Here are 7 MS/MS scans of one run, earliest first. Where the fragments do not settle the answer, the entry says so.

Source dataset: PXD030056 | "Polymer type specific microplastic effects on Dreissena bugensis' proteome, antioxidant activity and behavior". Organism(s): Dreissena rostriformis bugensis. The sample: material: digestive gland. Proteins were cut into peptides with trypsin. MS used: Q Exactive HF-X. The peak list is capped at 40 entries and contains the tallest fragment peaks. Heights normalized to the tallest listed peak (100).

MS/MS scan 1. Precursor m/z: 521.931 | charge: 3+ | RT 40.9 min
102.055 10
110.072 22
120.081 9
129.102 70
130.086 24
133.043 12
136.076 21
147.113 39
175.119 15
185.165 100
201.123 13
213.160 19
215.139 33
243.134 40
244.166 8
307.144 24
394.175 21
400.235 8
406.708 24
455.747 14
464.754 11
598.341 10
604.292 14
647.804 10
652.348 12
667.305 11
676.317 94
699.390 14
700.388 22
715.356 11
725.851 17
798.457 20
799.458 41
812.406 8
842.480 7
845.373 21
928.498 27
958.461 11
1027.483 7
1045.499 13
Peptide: LVGSGEATRGEISC[Carbamidomethyl]K 0.75; none of these 0.25
Assigned peaks: 147.11 is y1; 307.14 is y2; 394.18 is y3; 604.29 is y11 2+; 647.80 is y12 2+; 676.32 is y13 2+; 725.85 is y14 2+; 213.16 is b2; 715.36 is b8; 129.10 is y1-H2O; 130.09 is y1-NH3; 667.31 is y13-H2O 2+; 185.17 is a2; 201.12 is IS internal; 215.14 is EI-CO internal; 243.13 is EI internal; 102.06 is imm(E); 133.04 is imm(C(cam))

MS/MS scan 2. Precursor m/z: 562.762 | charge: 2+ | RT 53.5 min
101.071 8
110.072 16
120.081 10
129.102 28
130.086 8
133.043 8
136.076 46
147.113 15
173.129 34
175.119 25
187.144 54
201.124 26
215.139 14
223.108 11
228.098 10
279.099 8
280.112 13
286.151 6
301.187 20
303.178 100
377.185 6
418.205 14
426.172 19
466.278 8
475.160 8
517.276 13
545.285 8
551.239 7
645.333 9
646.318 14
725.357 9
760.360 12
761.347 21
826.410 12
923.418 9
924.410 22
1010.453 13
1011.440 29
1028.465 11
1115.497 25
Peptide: ISYDEVN[Deamidated]QR 0.99
Formula: C47H73N13O19
Bonds covered: 8 of 8
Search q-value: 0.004
Source protein: Mammalian ependymin-related protein 1 (DPMN_088272, A0A9D4KTT8)
Assigned peaks: 175.12 is y1; 303.18 is y2; 418.21 is y3; 517.28 is y4; 646.32 is y5; 761.35 is y6; 924.41 is y7; 1011.44 is y8; 201.12 is b2; 286.15 is y2-NH3; 173.13 is a2; 279.10 is YD internal; 101.07 is imm(Q); 136.08 is imm(Y)

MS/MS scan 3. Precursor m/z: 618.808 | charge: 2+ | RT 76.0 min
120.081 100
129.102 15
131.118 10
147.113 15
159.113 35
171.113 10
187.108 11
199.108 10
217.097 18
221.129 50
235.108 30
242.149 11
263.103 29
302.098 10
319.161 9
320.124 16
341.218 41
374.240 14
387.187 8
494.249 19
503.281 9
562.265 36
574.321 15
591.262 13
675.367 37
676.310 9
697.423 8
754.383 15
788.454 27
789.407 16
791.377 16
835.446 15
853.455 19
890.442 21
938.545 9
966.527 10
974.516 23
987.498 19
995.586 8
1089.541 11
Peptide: TFPTLNPC[Carbamidomethyl]TGK via the M+1 peak 0.99
Formula: C54H86N14O17S
Bonds covered: 5 of 10
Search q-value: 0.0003
Assigned peaks: 147.11 is y1; 562.27 is y5; 676.31 is y6; 890.44 is y8; 987.50 is y9; 494.25 is y9 2+; 129.10 is y1-H2O; 187.11 is y2-NH3; 754.38 is b7-NH3; 221.13 is a2; 120.08 is imm(F)

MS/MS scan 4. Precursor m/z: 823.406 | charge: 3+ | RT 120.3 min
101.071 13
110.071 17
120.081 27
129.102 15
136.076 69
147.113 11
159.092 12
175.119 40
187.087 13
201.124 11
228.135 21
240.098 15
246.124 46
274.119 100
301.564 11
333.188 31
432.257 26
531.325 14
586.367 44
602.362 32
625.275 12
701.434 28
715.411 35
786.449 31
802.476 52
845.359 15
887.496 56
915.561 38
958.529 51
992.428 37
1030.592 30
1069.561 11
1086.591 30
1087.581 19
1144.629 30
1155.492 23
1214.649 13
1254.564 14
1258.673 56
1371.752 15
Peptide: unknown

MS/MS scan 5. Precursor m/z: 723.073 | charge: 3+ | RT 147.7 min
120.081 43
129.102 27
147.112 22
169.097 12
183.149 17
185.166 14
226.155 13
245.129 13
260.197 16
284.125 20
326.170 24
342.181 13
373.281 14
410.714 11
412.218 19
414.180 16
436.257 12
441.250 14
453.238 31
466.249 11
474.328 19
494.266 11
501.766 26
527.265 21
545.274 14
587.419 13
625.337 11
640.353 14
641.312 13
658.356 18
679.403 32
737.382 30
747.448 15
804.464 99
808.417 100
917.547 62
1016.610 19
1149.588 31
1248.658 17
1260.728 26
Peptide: KPADPLDAPPFVIGC[Carbamidomethyl]ITLLK via the M+2 peak 0.99
Formula: C101H165N23O27S
Bonds covered: 14 of 19
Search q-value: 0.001
Source protein: WASH complex subunit strumpellin (DPMN_091660, A0A9D4L0X5)
Assigned peaks: 147.11 is y1; 260.20 is y2; 373.28 is y3; 474.33 is y4; 747.45 is y6; 804.46 is y7; 917.55 is y8; 1016.61 is y9; 1260.73 is y11; 679.40 is y12 2+; 226.16 is b2; 412.22 is b4; 737.38 is b7; 808.42 is b8; 453.24 is b9 2+; 501.77 is b10 2+; 1149.59 is b11; 1248.66 is b12; 129.10 is y1-H2O; 169.10 is PA internal; 245.13 is PF internal; 284.13 is PAD internal; 326.17 is DPL internal; 342.18 is PPF internal; 441.25 is PPFV internal; 120.08 is imm(F)

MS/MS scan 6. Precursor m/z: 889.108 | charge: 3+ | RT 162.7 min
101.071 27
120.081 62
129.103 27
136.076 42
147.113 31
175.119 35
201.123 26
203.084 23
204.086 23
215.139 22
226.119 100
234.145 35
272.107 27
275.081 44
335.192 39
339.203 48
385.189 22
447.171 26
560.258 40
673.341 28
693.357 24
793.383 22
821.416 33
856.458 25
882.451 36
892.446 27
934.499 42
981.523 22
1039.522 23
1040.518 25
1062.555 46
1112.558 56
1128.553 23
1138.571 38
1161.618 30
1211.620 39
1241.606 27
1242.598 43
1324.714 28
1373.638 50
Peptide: TSEELIETLEDNQVQLQNMLTSK via the M+2 peak 0.90; TSEELIETLEDN[Deamidated]QVQLQNMLTSK via the M+1 peak 0.05
A deamidated peptide is hard to tell from a heavier isotope of the unmodified one.
Formula: C111H187N29O44S
Bonds covered: 11 of 22
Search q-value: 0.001
Source protein: AAA+ ATPase domain-containing protein (DPMN_000577, A0A9D4MFM2)
Assigned peaks for the first candidate: 147.11 is y1; 234.15 is y2; 335.19 is y3; 693.36 is y6; 821.42 is y7; 934.50 is y8; 1062.56 is y9; 1161.62 is y10; 447.17 is b4; 560.26 is b5; 673.34 is b6; 129.10 is y1-H2O; 101.07 is imm(Q)

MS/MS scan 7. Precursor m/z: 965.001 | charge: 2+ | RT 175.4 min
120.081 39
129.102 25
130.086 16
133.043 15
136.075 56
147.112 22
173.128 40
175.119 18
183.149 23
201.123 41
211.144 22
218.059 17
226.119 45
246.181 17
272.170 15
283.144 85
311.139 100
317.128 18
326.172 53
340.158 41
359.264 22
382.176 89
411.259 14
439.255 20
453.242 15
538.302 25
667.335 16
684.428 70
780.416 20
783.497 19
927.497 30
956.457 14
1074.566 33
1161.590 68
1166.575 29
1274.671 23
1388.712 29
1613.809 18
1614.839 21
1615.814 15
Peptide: SINPQNLSFFIESYLR via the M+1 peak 0.98
Formula: C89H134N22O26
Bonds covered: 11 of 15
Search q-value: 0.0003
Source protein: Protein NDRG3 (DPMN_126267, A0A9D4GVE0)
Assigned peaks: 175.12 is y1; 538.30 is y4; 667.34 is y5; 780.42 is y6; 927.50 is y7; 1074.57 is y8; 1161.59 is y9; 1274.67 is y10; 1388.71 is y11; 1613.81 is y13; 201.12 is b2; 173.13 is a2; 340.16 is NPQ internal; 382.18 is SFF internal; 453.24 is INPQ internal; 120.08 is imm(F); 136.08 is imm(Y)